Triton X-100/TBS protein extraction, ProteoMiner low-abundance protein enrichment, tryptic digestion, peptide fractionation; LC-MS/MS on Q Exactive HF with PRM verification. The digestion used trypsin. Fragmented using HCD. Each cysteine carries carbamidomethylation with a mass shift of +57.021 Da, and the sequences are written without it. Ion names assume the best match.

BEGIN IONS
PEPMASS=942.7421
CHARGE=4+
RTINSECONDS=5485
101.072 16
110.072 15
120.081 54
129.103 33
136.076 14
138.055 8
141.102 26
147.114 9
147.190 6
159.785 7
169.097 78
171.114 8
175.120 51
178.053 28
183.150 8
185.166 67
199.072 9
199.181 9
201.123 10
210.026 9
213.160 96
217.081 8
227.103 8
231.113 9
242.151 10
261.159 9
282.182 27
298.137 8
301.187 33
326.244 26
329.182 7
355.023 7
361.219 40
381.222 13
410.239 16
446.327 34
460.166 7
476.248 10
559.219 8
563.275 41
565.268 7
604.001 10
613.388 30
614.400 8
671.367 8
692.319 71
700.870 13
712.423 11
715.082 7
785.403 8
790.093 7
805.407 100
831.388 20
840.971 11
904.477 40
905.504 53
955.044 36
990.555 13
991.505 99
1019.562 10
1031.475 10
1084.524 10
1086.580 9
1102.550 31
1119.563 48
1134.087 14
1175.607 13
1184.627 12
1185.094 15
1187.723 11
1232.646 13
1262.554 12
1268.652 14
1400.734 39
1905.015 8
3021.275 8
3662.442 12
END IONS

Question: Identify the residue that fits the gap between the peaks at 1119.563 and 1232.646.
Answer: Peak-to-peak difference 113.083; matches leucine or isoleucine (L/I), residue mass 113.084.

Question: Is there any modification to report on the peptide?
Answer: Modifications to report: none.

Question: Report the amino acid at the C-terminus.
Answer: Arginine [R].

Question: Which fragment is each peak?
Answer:
101.072  Imm-Q
110.072  Imm-H
141.102  internal PA-CO
169.097  internal PA
171.114  internal VA
175.120  y1
185.166  internal VL-CO
199.072  internal DT-H2O
201.123  b2
213.160  internal VL
217.081  internal DT
242.151  internal LQ
282.182  internal PAL
329.182  internal LQS
361.219  y3
381.222  b7 2+
410.239  internal PALQ
476.248  y4
563.275  y5
604.001  b16 3+
692.319  y6
700.870  y13 2+
712.423  b13 2+
790.093  b22 3+
805.407  y7
840.971  b15 2+
904.477  y8
905.504  b16 2+
955.044  b17 2+
990.555  b18 2+
991.505  y9
1102.550  y10-NH3
1119.563  y10
1134.087  b21 2+
1175.607  b22-H2O 2+
1184.627  b22 2+
1187.723  b11
1232.646  y11
1268.652  b24 2+
1400.734  y13

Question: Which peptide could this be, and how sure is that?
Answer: SLRVPAHISLLHVEQEVAGDDTPALQSVLESDSVR
P(correct): 99%

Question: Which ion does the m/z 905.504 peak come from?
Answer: m/z 905.504 is identified as b16 2+, representing the first 16 residues (SLRVPAHISLLHVEQE), charge 2+.

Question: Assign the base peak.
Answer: The identity of the m/z 805.407 peak is y7: the last 7 residues (LESDSVR), charge 1+.

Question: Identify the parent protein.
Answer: ATP-binding cassette sub-family F member 3 (ABCF3, Q9NUQ8), residues 227 to 261.